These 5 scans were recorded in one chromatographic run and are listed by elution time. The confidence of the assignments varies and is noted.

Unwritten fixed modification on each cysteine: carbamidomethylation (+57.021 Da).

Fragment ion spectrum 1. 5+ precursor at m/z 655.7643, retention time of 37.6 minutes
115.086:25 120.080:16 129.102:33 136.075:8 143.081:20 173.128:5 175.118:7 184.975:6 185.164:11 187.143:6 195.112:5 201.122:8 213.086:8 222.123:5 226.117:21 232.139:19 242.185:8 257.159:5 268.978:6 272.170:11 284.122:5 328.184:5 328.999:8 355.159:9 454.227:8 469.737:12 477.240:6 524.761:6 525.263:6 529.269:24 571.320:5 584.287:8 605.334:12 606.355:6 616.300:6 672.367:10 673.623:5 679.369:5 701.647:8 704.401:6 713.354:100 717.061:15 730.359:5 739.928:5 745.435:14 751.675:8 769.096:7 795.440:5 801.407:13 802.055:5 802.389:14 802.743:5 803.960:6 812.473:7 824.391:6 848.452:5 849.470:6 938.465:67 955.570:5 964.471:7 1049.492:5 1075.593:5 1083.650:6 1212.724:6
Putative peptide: AAETVLKQQGVLALRPYLQKQPQPSPAEGR via the M+1 peak, fairly confident
PTMs: none
Intensity explained: 56%
Backbone bonds with an ion: 10 of 29
From protein: Methionine--tRNA ligase, cytoplasmic (MARS1, P56192)
Position in protein: 185-214
Ion assignments: 115.086: a2+, 136.075: Y immonium, 143.081: b2+, 173.128: int TV-CO, 175.118: y1+, 201.122: int TV, 226.117: int QP, 232.139: y2+, 242.185: int LK, 257.159: int KQ, 355.159: b4-H2O+, 454.227: b5-H2O+, 469.737: y9++, 524.761: y10-H2O++, 525.263: y10-H2O++ iso1, 529.269: y5+, 616.300: y6+, 679.369: y18+++, 713.354: y7+, 717.061: y19+++, 769.096: y21+++, 824.391: y8-NH3+, 938.465: y9+, 1049.492: y10-NH3+

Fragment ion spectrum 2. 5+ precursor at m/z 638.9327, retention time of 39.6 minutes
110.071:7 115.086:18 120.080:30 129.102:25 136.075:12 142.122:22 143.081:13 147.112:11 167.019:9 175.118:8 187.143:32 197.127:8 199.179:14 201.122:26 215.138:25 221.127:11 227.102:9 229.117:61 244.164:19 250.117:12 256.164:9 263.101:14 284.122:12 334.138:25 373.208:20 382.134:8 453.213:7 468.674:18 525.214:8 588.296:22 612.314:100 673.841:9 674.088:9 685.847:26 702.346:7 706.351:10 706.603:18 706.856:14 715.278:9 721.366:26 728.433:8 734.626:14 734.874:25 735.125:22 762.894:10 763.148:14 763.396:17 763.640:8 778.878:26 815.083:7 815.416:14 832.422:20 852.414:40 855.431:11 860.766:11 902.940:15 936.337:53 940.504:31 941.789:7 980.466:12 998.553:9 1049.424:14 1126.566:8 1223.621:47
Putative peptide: AALLNQHYQVNFKGKLIMRFDDTNPEK, fairly confident
PTMs: none
Intensity explained: 19%
Backbone bonds with an ion: 8 of 26
From protein: Bifunctional glutamate/proline--tRNA ligase (EPRS1, P07814)
Position in protein: 217-243
Ion assignments: 110.071: H immonium, 115.086: a2+, 120.080: F immonium, 129.102: y1-H2O+, 136.075: Y immonium, 143.081: b2+, 147.112: y1+, 256.164: b3+, 373.208: y3+, 588.296: y5+, 815.083: y20+++, 815.416: y20+++ iso1, 832.422: y14++, 860.766: y21+++

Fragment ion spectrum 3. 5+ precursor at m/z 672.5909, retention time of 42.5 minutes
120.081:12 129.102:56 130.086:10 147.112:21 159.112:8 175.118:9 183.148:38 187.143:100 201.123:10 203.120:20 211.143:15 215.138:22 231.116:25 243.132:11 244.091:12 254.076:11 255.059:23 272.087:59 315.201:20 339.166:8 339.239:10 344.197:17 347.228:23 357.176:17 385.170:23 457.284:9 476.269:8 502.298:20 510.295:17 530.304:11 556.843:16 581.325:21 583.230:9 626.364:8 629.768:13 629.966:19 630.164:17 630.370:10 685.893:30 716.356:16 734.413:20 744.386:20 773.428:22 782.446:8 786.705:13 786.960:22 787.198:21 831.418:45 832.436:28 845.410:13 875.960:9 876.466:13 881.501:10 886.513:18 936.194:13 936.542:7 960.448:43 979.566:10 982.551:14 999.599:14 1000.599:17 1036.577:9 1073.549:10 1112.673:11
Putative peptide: TIPIKYPLKEIVVIHQDPEALKDIKSLEK via the M+1 peak, tentative
Ion assignments: 129.102: y1-H2O+, 130.086: y1-NH3+, 147.112: y1+, 187.143: a2+, 215.138: b2+, 476.269: y4+, 685.893: y12++, 875.960: y15++, 876.466: y15++ iso1, 881.501: y23+++

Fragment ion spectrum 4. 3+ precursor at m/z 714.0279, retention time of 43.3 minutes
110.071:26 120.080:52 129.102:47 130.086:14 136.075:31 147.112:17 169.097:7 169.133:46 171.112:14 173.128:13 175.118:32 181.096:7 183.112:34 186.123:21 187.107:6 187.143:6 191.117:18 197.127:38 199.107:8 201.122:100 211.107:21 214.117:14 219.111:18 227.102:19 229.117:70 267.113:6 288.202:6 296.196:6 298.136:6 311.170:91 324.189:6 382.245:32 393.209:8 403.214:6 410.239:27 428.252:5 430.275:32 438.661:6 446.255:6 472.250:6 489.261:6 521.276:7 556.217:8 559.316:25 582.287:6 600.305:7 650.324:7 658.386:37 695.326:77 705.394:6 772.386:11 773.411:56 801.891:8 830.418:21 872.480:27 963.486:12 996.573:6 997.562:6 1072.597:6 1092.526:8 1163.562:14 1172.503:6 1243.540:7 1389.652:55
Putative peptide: EVIPVNVPEAQ(deam)EEMKEVAK, confident
PTMs: deamidation on Q11
Intensity explained: 44%
Backbone bonds with an ion: 9 of 18
From protein: Bifunctional glutamate/proline--tRNA ligase (EPRS1, P07814)
Position in protein: 514-532
Ion assignments: 129.102: y1-H2O+, 130.086: y1-NH3+, 147.112: y1+, 201.122: a2+, 211.107: b2-H2O+, 229.117: b2+, 298.136: int PEA, 311.170: int PVN, 324.189: b3-H2O+, 410.239: int PVNV, 428.252: y4-H2O+, 446.255: y4+, 582.287: y10++, 695.326: y12++, 705.394: y6+, 801.891: y14++, 963.486: y8+, 1092.526: y9+, 1163.562: y10+, 1389.652: y12+

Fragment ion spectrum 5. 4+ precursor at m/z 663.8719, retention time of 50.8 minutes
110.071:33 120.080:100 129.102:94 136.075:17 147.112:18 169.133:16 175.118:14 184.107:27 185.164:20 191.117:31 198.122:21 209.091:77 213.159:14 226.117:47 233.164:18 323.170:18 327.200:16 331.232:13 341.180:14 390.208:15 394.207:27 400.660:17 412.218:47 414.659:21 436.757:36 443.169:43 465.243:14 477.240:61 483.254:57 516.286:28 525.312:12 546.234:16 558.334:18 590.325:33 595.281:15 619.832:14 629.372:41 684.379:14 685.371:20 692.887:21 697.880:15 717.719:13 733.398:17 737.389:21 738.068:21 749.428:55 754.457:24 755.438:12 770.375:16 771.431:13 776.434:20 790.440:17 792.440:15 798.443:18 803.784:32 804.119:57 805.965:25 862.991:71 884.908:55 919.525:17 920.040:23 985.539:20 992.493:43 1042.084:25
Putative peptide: NKPTKNMINIISRLQEVFGHAIK via the M+1 peak, fairly confident
PTMs: none
Intensity explained: 38%
Backbone bonds with an ion: 11 of 22
From protein: Arginine--tRNA ligase, cytoplasmic (RARS1, P54136)
Position in protein: 67-89
Ion assignments: 110.071: H immonium, 120.080: F immonium, 129.102: y1-H2O+, 147.112: y1+, 226.117: b2-NH3+, 323.170: b3-NH3+, 327.200: int KPT, 331.232: y3+, 525.312: y5+, 684.379: y12-NH3++, 685.371: int PTKNMI, 692.887: y12++, 749.428: y13++, 771.431: y20+++, 803.784: y21+++, 804.119: y21+++ iso1, 805.965: y14++, 862.991: y15++, 919.525: y16++, 1042.084: y18++

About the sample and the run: The sample derives from Homo sapiens. The peptides result from digestion with trypsin. Fragmentation was carried out by HCD.